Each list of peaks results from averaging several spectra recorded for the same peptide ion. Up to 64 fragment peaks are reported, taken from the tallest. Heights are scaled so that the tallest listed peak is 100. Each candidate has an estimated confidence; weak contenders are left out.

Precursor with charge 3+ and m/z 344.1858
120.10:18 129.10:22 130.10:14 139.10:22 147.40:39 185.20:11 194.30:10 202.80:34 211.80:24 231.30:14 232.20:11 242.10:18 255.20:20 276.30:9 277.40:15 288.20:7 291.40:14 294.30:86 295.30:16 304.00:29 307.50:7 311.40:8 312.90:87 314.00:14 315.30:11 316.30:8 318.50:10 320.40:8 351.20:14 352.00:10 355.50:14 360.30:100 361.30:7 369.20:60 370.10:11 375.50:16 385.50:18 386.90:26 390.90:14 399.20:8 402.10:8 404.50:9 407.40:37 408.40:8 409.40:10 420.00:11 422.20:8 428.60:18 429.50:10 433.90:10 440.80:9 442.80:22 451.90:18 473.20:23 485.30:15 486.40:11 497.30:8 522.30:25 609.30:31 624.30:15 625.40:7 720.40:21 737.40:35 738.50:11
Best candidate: RHQSDLFK - 99%
Modified residues: none | Chemical formula: C45H71N15O13 | Theoretical neutral mass: 1029.5356 Da | Share of listed intensity explained: 52% | Bonds covered: 4 of 7 | Protein's organism: Schizosaccharomyces pombe | Stretches of unproven order: R1-Q3, L6-F7
Ion assignments:
120.10 18 imm(F)
129.10 22 a1 or y1-H2O
130.10 14 ?
139.10 22 ?
147.40 39 y1
185.20 11 ?
194.30 10 ?
202.80 34 ?
211.80 24 b3++
231.30 14 ?
232.20 11 ?
242.10 18 ?
255.20 20 b4++
276.30 9 b2-H2O or y2-H2O
277.40 15 ?
288.20 7 ?
291.40 14 ?
294.30 86 y2 or b2
295.30 16 ?
304.00 29 ?
307.50 7 ?
311.40 8 ?
312.90 87 b5++
314.00 14 ?
315.30 11 ?
316.30 8 ?
318.50 10 ?
320.40 8 ?
351.20 14 ?
352.00 10 ?
355.50 14 ?
360.30 100 b6-H2O++ or y6-H2O++
361.30 7 ?
369.20 60 y6++ or b6++
370.10 11 ?
375.50 16 ?
385.50 18 ?
386.90 26 ?
390.90 14 ?
399.20 8 ?
402.10 8 ?
404.50 9 ?
407.40 37 y3
408.40 8 y3 13C
409.40 10 ?
420.00 11 ?
422.20 8 b3
428.60 18 ?
429.50 10 ?
433.90 10 ?
440.80 9 ?
442.80 22 b7++
451.90 18 ?
473.20 23 ?
485.30 15 ?
486.40 11 ?
497.30 8 ?
522.30 25 y4
609.30 31 y5
624.30 15 b5
625.40 7 b5 13C
720.40 21 ?
737.40 35 y6 or b6
738.50 11 ?

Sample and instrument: Origin (species): Schizosaccharomyces pombe. Precursor fragmentation: CID. Low-resolution MS/MS; allow 0.5 m/z on fragment masses.